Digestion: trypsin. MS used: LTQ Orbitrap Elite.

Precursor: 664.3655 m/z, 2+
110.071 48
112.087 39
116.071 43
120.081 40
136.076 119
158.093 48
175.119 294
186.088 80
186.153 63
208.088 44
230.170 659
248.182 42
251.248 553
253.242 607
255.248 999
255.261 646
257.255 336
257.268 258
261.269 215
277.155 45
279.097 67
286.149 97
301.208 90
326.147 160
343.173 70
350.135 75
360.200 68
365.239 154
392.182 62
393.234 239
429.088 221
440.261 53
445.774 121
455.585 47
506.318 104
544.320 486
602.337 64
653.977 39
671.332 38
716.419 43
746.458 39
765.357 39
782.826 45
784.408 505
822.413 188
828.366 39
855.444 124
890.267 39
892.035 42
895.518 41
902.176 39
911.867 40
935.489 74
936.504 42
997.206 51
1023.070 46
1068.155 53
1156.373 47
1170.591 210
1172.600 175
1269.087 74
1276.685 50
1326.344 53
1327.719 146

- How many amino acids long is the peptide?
  It contains 9 residues.

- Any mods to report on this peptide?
  Yes, it is modified: a TMT 6/10/11-plex tag on the N-terminus.

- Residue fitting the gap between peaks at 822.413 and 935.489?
  The spacing comes out at 113.076. That corresponds to leucine or isoleucine (L/I), residue mass 113.084.

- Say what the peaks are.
  m/z 112.087: imm R-NH3
m/z 136.076: imm Y
m/z 158.093: y1-NH3
m/z 175.119: y1
m/z 230.170: tag ion
m/z 286.149: y2-NH3
m/z 343.173: y3-NH3
m/z 350.135: int(YDA)
m/z 360.200: y3
m/z 365.239: a1
m/z 392.182: int(IYD)
m/z 393.234: b1
m/z 506.318: b2
m/z 544.320: y5
m/z 784.408: b4
m/z 822.413: y7
m/z 855.444: b5
m/z 935.489: y8
m/z 1327.719: p

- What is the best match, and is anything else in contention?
  1. (tmt)-YIYDALGQR, firm

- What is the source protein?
  Ependymin-2-like (A0A3Q2FR96), residues 49 to 57 (other genes whose proteins hold it: 3).

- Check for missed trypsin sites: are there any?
  Zero missed sites.

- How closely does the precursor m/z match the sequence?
  Using the theoretical m/z of 664.3640, one obtains an error of +2.2 ppm.

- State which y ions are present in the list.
  y1, y3, y5, y7 and y8.